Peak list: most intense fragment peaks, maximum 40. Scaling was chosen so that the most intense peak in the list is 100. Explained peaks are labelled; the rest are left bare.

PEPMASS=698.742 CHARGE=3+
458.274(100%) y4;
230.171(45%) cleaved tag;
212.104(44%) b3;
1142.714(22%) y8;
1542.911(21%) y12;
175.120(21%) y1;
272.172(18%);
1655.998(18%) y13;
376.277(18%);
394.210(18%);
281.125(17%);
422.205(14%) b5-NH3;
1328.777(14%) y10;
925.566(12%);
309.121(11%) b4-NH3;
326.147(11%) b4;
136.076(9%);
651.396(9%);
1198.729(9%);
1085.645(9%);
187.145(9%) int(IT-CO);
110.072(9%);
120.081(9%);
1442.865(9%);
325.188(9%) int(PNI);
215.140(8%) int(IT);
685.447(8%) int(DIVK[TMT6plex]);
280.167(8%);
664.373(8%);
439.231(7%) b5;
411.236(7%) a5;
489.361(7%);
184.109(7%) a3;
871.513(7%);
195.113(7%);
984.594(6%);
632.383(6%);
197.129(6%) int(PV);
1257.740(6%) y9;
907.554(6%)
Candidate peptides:
  GGPNIITLADIVK[TMT6plex]DPVSR, 0.99
Chemical formula: C90[13C]4H161N24[15N]O28; Calculated mass: 2093.2047 Da; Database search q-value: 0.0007; Neutral mass: 2093.204 Da

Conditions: In terms of species, the sample is from Homo sapiens. Experimental condition: strain: iPSC line with NKX2-1 GFP and SFTPC tdTomato reporters; material: iPSC-derived alveolar epithelial type 2 cells; genotype: doxycycline-inducible KRAS G12D in AAVS1; extract: whole proteome; tmt mix: doxycycline vs vehicle. Protease: trypsin. Acquisition instrument: Q Exactive HF-X. Where isotope peaks gave a fragment's charge, it was converted to its singly charged m/z.